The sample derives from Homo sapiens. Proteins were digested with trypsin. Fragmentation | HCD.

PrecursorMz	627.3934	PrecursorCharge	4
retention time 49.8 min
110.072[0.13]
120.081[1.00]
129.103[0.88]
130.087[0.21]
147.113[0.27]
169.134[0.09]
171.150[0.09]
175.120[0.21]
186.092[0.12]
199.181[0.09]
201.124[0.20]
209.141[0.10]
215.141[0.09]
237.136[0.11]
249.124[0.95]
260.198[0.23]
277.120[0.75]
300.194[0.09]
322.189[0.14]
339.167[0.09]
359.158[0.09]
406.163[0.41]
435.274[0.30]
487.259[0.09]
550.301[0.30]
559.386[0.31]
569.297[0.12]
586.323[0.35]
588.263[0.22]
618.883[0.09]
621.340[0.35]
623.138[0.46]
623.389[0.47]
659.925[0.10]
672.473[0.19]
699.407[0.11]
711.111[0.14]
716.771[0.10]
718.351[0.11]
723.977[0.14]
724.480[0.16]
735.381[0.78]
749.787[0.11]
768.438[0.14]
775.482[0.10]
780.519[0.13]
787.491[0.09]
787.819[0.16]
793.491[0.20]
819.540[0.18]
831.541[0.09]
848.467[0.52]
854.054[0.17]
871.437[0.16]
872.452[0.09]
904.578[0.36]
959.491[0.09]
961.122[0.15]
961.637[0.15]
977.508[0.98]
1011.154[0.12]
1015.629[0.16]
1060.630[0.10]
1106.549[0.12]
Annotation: 120.08 Imm-F | 129.10 y1-H2O | 130.09 y1-NH3 | 147.11 y1 | 260.20 y2 | 300.19 internal SLV | 359.16 internal TEQ | 487.26 b4 | 559.39 y5 | 569.30 b5-NH3 | 586.32 b5 | 623.14 precursor-NH3⁴⁺ | 623.39 precursor-NH3⁴⁺ M+1 | 659.93 y11²⁺ | 672.47 y6 | 699.41 b6 | 716.77 b18³⁺ | 723.98 y12²⁺ | 724.48 y12²⁺ M+1 | 749.79 b19³⁺ | 780.52 y13²⁺ | 787.49 b20³⁺ | 787.82 b20³⁺ M+1 | 793.49 y20³⁺ | 819.54 y7 | 854.05 y14²⁺ | 904.58 y15²⁺ | 961.12 y16²⁺
Peptide candidates:
#1 KTEQVITFLKKKDKFISLVLK (0.99)
Modified residues: none
Molecular formula: C119H204N28O30
Theoretical neutral mass: 2505.5298 Da
Explained intensity: 44%
Species: Homo sapiens